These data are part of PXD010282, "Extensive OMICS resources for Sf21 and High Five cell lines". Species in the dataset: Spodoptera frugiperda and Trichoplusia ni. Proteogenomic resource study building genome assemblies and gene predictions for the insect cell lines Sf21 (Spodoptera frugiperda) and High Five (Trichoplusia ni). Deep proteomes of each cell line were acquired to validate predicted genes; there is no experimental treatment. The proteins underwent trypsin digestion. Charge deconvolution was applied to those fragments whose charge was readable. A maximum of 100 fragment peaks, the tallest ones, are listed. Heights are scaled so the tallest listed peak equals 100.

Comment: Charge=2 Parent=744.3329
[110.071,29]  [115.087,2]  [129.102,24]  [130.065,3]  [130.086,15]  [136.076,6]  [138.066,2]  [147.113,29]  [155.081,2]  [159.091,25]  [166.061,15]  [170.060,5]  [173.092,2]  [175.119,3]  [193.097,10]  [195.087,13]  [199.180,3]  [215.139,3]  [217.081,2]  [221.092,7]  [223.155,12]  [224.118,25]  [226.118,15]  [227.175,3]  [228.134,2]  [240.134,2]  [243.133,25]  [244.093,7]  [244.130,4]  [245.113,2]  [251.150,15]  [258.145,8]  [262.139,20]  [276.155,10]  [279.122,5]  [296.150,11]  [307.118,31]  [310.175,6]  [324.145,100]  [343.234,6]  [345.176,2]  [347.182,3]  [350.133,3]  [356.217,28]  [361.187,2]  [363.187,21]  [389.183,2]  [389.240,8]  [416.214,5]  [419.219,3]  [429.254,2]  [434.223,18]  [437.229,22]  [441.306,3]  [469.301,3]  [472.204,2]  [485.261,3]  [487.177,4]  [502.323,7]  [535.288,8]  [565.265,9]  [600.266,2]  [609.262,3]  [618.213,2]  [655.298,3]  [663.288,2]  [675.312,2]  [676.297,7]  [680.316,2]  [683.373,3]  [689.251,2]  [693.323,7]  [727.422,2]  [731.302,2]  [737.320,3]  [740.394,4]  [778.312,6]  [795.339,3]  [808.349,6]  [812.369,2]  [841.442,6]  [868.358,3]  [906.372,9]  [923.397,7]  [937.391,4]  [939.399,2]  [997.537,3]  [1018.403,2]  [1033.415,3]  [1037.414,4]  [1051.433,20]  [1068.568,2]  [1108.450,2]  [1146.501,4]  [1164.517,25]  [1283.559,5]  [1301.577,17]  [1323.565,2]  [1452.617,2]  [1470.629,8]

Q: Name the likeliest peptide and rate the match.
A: WHLNEDQMATDK (very high)

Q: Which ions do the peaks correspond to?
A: imm. H 110.07 | y1-H2O 129.10 | y1-NH3 130.09 | y1 147.11 | int. AT-H2O 155.08 | imm. W 159.09 | int. AT 173.09 | int. TD 217.08 | int. HL-CO 223.16 | int. LN 228.13 | int. NE 244.09 | y2-H2O 244.13 | y2-NH3 245.11 | int. HL 251.15 | y2 262.14 | a2 296.15 | b2 324.15 | y3-H2O 345.18 | y3 363.19 | y4-H2O 416.21 | b3-H2O 419.22 | y4 434.22 | b3 437.23 | int. LNED 472.20 | int. NEDQ 487.18 | y5 565.27 | b5-NH3 663.29 | y6-H2O 675.31 | y6-NH3 676.30 | b5 680.32 | y6 693.32 | b6-NH3 778.31 | b6 795.34 | y7 808.35 | b7-NH3 906.37 | b7 923.40 | y8 937.39 | y9-H2O 1033.42 | b8-NH3 1037.41 | y9 1051.43 | b9-NH3 1108.45 | y10-H2O 1146.50 | y10 1164.52 | y11-H2O 1283.56 | y11 1301.58

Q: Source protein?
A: Transaldolase (LOC118263320, A0A9R0EG24, Spodoptera frugiperda), residues 295 to 306 (other genes whose proteins hold it: 2).